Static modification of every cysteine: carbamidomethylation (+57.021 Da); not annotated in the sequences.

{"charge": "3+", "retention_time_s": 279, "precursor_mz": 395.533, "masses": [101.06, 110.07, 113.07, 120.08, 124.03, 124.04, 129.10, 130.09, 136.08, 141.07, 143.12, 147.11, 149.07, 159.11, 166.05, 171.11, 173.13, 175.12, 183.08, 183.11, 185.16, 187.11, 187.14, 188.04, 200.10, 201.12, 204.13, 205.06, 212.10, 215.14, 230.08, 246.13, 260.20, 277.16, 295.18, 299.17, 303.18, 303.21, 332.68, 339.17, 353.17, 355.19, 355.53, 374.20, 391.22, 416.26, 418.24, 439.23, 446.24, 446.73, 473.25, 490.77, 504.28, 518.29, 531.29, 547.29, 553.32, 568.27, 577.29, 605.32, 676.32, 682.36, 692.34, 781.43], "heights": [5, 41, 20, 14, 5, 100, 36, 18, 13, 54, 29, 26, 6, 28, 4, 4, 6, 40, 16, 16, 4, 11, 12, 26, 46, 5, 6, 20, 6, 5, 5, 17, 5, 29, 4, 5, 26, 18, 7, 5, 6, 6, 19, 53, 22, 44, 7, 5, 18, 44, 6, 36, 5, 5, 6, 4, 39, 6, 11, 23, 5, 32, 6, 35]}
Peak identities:
175.12 y1 +R
303.18 y2 +Q
416.26 y3 +L
553.32 y4 +H
277.16 y4^2+
682.36 y5 +E
781.43 y6 +V
391.22 y6^2+
490.77 y8^2+ +AQ
205.06 b2 +GM(ox)
332.68 y5-H2O^2+
446.24 y7-H2O^2+
446.73 y7-NH3^2+
141.07 b2-CH4SO
212.10 b3-CH4SO
439.23 b5-CH4SO
568.27 b6-CH4SO
374.20 precursor-CH4SO^3+
299.17 internal AQV
110.07 immonium H
Proposed peptides:
  GM(ox)AQVEHLQR (confidence 99%)
Molecular formula: C48H81N17O16S
Share of listed intensity explained: 48%
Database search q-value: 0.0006
Source protein: Aldehyde dehydrogenase (DDB_G0276305, Q551V0)
Protein positions: 371-380
Species: Dictyostelium discoideum
Observed mass: 1183.577 Da
Order taken from the database: G1-M2, A3-Q4

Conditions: Species listed for the study: Dictyostelium discoideum and Salmonella enterica subsp. enterica serovar Typhimurium str. 14028S. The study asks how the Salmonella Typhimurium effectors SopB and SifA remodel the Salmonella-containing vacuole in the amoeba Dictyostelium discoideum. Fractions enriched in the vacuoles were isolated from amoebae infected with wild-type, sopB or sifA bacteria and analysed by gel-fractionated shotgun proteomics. Sample conditions: fraction: gel slice 4. The protein sample was treated with trypsin for digestion. Peptides were fragmented with HCD and the spectra were recorded on Q Exactive.